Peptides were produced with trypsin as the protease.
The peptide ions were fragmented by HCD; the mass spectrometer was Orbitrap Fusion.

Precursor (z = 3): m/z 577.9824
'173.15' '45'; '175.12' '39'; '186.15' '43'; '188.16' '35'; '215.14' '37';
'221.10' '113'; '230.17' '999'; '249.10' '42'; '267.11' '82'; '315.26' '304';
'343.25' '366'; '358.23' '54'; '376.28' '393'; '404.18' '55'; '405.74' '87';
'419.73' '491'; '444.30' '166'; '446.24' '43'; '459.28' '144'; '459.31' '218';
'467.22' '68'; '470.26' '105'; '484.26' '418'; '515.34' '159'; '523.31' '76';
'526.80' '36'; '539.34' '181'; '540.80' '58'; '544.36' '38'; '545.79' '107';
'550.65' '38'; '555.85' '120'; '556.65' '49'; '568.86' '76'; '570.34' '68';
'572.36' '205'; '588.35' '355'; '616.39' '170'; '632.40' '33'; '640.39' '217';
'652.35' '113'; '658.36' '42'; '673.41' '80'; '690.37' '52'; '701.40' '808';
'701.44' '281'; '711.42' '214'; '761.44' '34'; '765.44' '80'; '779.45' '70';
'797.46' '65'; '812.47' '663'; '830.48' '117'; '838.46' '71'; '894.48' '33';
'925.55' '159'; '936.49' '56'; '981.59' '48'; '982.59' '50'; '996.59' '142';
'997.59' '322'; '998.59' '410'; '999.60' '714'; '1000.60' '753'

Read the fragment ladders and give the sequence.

The 3+ precursor ion, m/z 577.9824, has neutral mass 1730.925 Da.

With water plus a proton (19.018) as the starting point, the y ladder from the C-terminus reads:
y1 376.28: +357.26 = K(+229.16)
y2 523.31: +147.03 = M(+15.99)
y3 652.35: +129.04 = E
y4 765.44: +113.09 = L/I
y5 894.48: +129.04 = E
Taking the last y ion from MH+ leaves 837.45 = an unresolved gap

Stepping through the b ions from the N-terminus, beginning from a proton (1.007):
b1 358.23: +357.22 = Q with the terminal +229.16
b2 459.28: +101.05 = T
b3 572.36: +113.08 = L/I
b4 701.40: +129.04 = E
b5 838.46: +137.06 = H

The spectrum matches [TMT6plex]-QTIEHEIEM[Oxidation]K[TMT6plex], whose calculated mass is 1730.928 Da. Telling L from I takes more than these masses.

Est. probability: 0.99
What each peak is:
- whole tag, 230.17
- b1, 358.23
- y1, 376.28
- b5(2+), 419.73
- b2, 459.28
- y2-CH4SO, 459.31
- b6(2+), 484.26
- y2, 523.31
- b7(2+), 540.80
- a3, 544.36
- prec-CH4SO(3+), 556.65
- b3, 572.36
- y3-CH4SO, 588.35
- y3, 652.35
- a4, 673.41
- b4, 701.40
- y4-CH4SO, 701.44
- y4, 765.44
- y5-CH4SO, 830.48
- b5, 838.46
- y5, 894.48